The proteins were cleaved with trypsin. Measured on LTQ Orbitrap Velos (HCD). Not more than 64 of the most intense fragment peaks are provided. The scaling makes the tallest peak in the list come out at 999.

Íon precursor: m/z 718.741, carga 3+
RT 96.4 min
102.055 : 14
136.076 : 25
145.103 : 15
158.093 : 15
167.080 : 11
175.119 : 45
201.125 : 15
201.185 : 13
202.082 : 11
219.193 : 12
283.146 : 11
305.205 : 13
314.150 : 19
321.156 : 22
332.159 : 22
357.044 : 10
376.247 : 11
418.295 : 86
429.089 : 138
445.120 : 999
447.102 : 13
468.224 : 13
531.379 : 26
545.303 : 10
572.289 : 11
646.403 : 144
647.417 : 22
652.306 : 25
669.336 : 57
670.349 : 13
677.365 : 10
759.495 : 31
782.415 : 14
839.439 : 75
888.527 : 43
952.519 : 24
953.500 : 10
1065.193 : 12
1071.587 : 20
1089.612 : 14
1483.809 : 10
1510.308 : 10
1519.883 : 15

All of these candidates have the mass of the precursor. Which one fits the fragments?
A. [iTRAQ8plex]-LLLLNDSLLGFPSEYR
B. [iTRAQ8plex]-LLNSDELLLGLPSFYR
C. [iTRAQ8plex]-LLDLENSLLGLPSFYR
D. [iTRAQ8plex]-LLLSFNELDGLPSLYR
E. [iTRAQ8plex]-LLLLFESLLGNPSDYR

C fits best.

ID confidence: confident
Explained peaks: 175.119 y1 | 572.289 y4 | 669.336 y5 | 782.415 y6 | 839.439 y7 | 952.519 y8 | 418.295 b1 | 531.379 b2 | 646.403 b3 | 759.495 b4 | 888.527 b5 | 1089.612 b7 | 158.093 y1-NH3 | 321.156 y2-NH3 | 468.224 y3-NH3 | 652.306 y5-NH3 | 1071.587 b7-H2O | 314.150 int. PSF-H2O | 332.159 int. PSF | 102.055 E immonium | 136.076 Y immonium | 647.417 b3 iso1 | 670.349 y5 iso1